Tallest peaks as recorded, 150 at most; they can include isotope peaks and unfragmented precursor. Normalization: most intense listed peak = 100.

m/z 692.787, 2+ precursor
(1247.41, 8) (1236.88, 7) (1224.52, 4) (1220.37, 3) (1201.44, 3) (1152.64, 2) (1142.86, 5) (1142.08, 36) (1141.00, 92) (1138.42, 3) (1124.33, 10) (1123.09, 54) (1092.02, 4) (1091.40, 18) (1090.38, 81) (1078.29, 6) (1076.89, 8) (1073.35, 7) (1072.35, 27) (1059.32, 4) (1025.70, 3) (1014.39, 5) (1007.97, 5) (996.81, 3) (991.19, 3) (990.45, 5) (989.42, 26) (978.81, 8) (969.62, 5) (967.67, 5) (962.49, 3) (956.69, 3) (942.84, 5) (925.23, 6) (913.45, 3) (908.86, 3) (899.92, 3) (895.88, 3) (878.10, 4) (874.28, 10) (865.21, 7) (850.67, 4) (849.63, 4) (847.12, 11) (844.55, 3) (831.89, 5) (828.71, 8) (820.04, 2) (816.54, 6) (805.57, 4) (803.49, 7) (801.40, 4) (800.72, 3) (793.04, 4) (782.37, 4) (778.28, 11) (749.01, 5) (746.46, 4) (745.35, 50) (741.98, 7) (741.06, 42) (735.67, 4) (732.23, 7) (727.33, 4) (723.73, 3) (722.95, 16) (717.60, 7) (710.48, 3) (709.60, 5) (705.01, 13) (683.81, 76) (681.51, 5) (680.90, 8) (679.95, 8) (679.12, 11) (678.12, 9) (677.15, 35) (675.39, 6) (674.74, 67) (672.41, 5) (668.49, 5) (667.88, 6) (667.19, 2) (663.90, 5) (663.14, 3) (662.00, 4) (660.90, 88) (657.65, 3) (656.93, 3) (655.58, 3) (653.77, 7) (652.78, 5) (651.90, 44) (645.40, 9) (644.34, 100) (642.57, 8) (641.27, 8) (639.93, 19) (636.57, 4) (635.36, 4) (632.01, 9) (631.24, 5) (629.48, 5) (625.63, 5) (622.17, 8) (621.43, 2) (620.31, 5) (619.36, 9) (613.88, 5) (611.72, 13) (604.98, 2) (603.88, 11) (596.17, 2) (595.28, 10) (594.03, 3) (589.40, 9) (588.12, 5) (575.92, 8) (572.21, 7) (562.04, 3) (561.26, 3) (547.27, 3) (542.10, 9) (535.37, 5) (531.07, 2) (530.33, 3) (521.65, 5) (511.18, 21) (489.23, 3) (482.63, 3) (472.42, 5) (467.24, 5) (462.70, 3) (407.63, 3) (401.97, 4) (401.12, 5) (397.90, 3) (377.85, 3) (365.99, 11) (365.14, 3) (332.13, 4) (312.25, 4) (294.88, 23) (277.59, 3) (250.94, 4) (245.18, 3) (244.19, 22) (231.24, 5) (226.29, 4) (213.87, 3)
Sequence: M[+15.9949]M[+15.9949]TDETPSTDPK
ID confidence: 99%
Mods: oxidation on M1 and oxidation on M2
Monoisotopic mass: 1383.5534 Da
Explained intensity: 35%
Precursor neutral mass: 1383.559 Da
Order taken from the database: T9-D10, P11-K12
Peak annotations: 244.19 y2; 547.27 y5; 644.34 y6; 745.35 y7; 874.28 y8; 989.42 y9; 1090.38 y10; 619.36 y11++; 294.88 b2; 511.18 b4; 639.93 b5; 741.06 b6; 925.23 b8; 727.33 y7-H2O; 1072.35 y10-H2O; 622.17 b5-H2O; 683.81 parent-H2O++; 645.40 y6 isotope; 741.98 b6 isotope; 746.46 y7 isotope; 990.45 y9 isotope; 1091.40 y10 isotope

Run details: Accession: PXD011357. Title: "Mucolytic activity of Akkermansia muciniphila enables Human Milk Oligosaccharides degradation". This sample is of Akkermansia muciniphila ATCC BAA-835 origin. Sample details: strain: Muc T (ATCC BAA-835); material: cells; genotype: wild type; medium: basal medium with 0.5% purified mucin; time: 15 h. The peptides result from digestion with trypsin. These are CID spectra acquired on LTQ Orbitrap. Low-resolution MS/MS; allow 0.5 m/z on fragment masses.